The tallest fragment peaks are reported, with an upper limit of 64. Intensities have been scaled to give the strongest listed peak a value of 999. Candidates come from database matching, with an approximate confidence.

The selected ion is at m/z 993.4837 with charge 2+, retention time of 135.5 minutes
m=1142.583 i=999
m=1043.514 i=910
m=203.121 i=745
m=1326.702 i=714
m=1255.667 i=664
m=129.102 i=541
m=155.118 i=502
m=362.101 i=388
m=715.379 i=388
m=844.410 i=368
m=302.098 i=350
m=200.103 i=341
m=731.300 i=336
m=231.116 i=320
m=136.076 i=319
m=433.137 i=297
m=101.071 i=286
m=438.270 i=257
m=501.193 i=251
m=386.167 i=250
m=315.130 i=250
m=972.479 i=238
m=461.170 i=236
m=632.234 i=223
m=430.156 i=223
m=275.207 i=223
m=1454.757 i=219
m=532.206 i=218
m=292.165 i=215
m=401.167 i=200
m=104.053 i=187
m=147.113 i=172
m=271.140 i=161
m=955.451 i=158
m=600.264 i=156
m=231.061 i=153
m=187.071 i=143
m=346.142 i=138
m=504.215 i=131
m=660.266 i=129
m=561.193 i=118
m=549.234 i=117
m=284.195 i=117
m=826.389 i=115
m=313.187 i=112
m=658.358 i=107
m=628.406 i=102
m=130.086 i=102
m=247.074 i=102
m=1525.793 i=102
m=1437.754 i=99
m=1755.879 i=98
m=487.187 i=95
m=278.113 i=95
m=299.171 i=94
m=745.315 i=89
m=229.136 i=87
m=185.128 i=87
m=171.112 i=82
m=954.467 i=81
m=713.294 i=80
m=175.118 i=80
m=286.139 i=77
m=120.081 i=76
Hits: {"VMDDAQAIVAQEGGYYKK": "99%"}
Error: -1.8 ppm
Explained intensity: 84%
Bond coverage: 15 of 17
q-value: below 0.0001
Protein: NMT1/THI5-like protein (L490_2849, A0ABR4RBE6)
Protein positions: 34-51
Species: Bordetella bronchiseptica
Observed mass: 1984.953 Da
Stretches of unproven order: V1-M2, G14-Y15
Peaks accounted for: 147.113 (y1 +K), 275.207 (y2 +K), 438.270 (y3 +Y), 658.358 (y5 +GY), 715.379 (y6 +G), 844.410 (y7 +E), 972.479 (y8 +Q), 1043.514 (y9 +A), 1142.583 (y10 +V), 1255.667 (y11 +I), 1326.702 (y12 +A), 1454.757 (y13 +Q), 1525.793 (y14 +A), 231.116 (b2 +VM), 346.142 (b3 +D), 461.170 (b4 +D), 532.206 (b5 +A), 660.266 (b6 +Q), 731.300 (b7 +A), 129.102 (y1-18), 130.086 (y1-17), 954.467 (y8-18), 955.451 (y8-17), 713.294 (b7-18), 203.121 (a2), 504.215 (a5), 171.112 (internal VA), 185.128 (internal AI), 187.071 (internal DA), 200.103 (internal AQ), 231.061 (internal DD), 247.074 (internal MD), 271.140 (internal AQA), 278.113 (internal GGY), 284.195 (internal AIV), 292.165 (internal YK), 299.171 (internal VAQ), 302.098 (internal DDA), 313.187 (internal QAI), 315.130 (internal DAQ), 362.101 (internal MDD), 386.167 (internal DAQA), 430.156 (internal DDAQ), 433.137 (internal MDDA), 101.071 (immonium Q), 104.053 (immonium M), 136.076 (immonium Y)

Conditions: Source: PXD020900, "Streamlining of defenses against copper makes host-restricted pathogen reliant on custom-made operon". Source organism: Bordetella bronchiseptica. Sample conditions: material: cells; medium: Stainer-Scholte medium. Enzyme used for proteolysis: trypsin. MS/MS acquired on Q Exactive.